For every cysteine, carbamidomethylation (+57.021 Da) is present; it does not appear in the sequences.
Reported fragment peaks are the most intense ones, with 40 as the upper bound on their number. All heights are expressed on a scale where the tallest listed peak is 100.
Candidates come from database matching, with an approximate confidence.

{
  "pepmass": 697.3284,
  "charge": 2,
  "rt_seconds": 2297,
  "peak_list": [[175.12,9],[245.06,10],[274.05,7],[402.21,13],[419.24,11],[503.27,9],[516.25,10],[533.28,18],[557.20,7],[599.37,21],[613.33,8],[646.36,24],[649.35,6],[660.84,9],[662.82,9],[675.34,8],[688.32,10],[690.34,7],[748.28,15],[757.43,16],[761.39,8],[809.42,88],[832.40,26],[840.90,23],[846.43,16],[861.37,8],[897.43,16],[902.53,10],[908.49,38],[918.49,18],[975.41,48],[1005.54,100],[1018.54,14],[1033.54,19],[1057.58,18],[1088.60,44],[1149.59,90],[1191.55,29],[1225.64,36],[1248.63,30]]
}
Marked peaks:
ion	m/z
y_1 +R	175.12
y_3 +PF	419.24
y_4 +N	533.28
y_5 +L	646.36
y_6 +Y	809.42
y_7 +V	908.49
y_8 +P	1005.54
y_8 2+	503.27
y_10 +GS	1149.59
b_2 +M(ox)N(-nh3)	245.06
b_8	861.37
b_9 +N	975.41
y_3-NH3	402.21
y_4-NH3	516.25
precursor-H2O 2+	688.32
First choice: M(ox)N(-nh3)GSPVYLNPFR, 0.90
Modifications: oxidation on M1 and ammonia loss on N2
Chemical formula: C63H92N16O18S
Error: -5.3 ppm
Explained intensity: 54%
Bond coverage: 8 of 11

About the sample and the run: The sample is from Polytomella sp. SAG 198.80. The study asks which metabolic pathways let the non-photosynthetic green alga Polytomella sp. assimilate butyrate, a volatile fatty acid found in dark fermentation effluents. Cells were grown on acetate or butyrate at 1 gC/L, sampled in exponential phase and compared by label-free quantitative proteomics, with three biological replicates per carbon source. Enzyme used for proteolysis: trypsin. These spectra were measured on Q Exactive HF.